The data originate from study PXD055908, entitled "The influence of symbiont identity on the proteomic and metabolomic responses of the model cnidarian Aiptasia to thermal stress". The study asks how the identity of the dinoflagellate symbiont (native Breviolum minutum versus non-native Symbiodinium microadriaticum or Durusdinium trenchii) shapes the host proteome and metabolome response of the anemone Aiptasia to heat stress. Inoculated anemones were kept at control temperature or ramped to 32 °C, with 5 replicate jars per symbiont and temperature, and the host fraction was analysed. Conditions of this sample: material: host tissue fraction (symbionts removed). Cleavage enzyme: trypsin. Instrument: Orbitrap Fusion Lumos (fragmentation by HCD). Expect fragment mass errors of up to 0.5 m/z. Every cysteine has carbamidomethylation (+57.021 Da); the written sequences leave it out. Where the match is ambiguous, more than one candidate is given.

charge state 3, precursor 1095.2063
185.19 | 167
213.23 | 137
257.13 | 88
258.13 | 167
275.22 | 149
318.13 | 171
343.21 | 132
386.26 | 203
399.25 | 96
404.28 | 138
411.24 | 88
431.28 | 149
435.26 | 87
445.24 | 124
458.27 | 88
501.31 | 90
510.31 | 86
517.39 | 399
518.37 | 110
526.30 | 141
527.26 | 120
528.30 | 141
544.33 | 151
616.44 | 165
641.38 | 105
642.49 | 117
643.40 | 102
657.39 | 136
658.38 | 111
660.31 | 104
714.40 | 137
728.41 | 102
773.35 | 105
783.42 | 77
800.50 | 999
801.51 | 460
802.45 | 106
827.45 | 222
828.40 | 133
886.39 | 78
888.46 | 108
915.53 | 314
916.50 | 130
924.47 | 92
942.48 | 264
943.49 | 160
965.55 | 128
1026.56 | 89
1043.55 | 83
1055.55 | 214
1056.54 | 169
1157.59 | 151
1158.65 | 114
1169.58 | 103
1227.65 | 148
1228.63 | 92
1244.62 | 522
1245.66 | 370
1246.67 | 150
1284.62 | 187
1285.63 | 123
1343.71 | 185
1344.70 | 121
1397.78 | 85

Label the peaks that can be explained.
y2 275.22
y3 404.28
y4 517.39
y5 616.44
y7 800.50
y8 915.53
y8(2+) 458.27
y9 1043.55
y10 1157.59
y11 1244.62
y12 1343.71
b2 213.23
b4 399.25
b5 528.30
b6 657.39
b7 714.40
b8 827.45
b9 942.48
b10 1055.55
b11 1169.58
b12 1284.62
b13 1397.78
y2-NH3 258.13
y3-H2O 386.26
y7-NH3 783.42
y9-NH3 1026.56
y11-NH3 1227.65
b5-H2O 510.31
b9-H2O 924.47
a2 185.19
y4 13C 518.37
y7 13C 801.51
b8 13C 828.40
y8 13C 916.50
b9 13C 943.49
b10 13C 1056.54
y10 13C 1158.65
y11-NH3 13C 1228.63
y11 13C 1245.66
y12 13C 1344.70

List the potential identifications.
IVGEEEGLDINDLSDDLLVSNQDPSVLEQK
Estimated probability: 0.99
Competing matches: -

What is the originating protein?
3'(2'),5'-bisphosphate nucleotidase 1 (A0A913XPN5), residues 75 to 104.

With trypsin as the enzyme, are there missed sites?
Zero missed sites.

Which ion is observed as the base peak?
You are looking at y7 at m/z 800.50, which corresponds to the last 7 residues (PSVLEQK), charge 1+.

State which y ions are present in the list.
y2, y3, y4, y5, y7, y8, y9, y10, y11 and y12.